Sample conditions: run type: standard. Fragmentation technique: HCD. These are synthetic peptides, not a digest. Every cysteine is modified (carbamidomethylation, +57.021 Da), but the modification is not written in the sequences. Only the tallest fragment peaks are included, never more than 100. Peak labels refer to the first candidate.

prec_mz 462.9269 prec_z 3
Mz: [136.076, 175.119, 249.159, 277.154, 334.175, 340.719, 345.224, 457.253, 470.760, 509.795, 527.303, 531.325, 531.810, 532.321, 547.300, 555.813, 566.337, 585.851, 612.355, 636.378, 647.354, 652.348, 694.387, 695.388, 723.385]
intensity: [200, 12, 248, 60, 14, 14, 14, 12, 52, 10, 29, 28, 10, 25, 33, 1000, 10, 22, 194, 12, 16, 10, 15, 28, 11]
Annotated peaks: y1 +R at 175.119 | y5(2+) at 340.719 | y7(2+) +ME at 470.760 | y8(2+) +L at 527.303 | y9(2+) +G at 555.813 | y10(2+) +L at 612.355 | b2 +YL at 277.154 | b3 +G at 334.175 | y9-NH3(2+) at 547.300 | a2 at 249.159 | precursor-NH3(3+) at 457.253 | imm Y at 136.076
ID: YLGLMEHLRVR (almost certain)
PTMs: none
Calculated monoisotopic mass: 1385.7602 Da
Mass error: -0.9 ppm
Explained intensity: 90%
Bonds covered: 6 of 10